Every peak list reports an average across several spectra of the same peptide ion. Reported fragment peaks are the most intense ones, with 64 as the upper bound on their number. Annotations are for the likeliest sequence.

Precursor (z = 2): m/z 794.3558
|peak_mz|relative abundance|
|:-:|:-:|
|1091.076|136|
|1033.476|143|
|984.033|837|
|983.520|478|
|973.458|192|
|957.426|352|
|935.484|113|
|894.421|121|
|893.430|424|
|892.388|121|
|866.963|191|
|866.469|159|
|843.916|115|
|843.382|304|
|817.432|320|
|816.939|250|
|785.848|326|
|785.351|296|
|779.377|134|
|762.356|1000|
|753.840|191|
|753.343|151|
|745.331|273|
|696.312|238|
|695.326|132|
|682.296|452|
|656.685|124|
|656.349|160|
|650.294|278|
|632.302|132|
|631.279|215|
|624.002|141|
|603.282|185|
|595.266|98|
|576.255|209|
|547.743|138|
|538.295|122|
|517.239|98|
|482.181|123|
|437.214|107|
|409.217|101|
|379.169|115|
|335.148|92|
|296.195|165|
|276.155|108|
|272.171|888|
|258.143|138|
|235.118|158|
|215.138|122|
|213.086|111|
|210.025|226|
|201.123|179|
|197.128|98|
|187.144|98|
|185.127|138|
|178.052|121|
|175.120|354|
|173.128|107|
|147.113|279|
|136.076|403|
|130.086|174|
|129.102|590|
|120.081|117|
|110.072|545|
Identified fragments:
175.120 y(1) +R
335.148 y(2) +C[+57.0215]
482.181 y(3) +M[+15.9949]
595.266 y(4) +L
696.312 y(5) +T
843.382 y(6) +F
957.426 y(7) +N
547.743 y(8)^2 +H
576.255 y(9)^2 +G
682.296 y(11)^2 +PD
631.279 b(6)
745.331 b(7) +N
892.388 b(8) +F
779.377 y(6)-CH4SO
893.430 y(7)-CH4SO
650.294 y(11)-CH4SO^2
197.128 a(2)
603.282 a(6)
762.356 prec-CH4SO^2
785.351 prec-H2O^2
785.848 prec-NH3^2
110.072 imm(H)
120.081 imm(F)
894.421 y(7)-CH4SO iso1
Putative IDs: {"Q[-17.0265]LPDGHNFTLM[+15.9949]C[+57.0215]R": 0.99}
Elemental formula: C67H102N20O21S2 | Calculated monoisotopic mass: 1586.6970 Da | Cleavages seen: 10 of 12 | From protein: Uncharacterized protein YciO (yciO, P0AFR4) | Protein positions: 58-70

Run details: The sample analysed here came from Escherichia coli. The spectra were recorded with HCD fragmentation.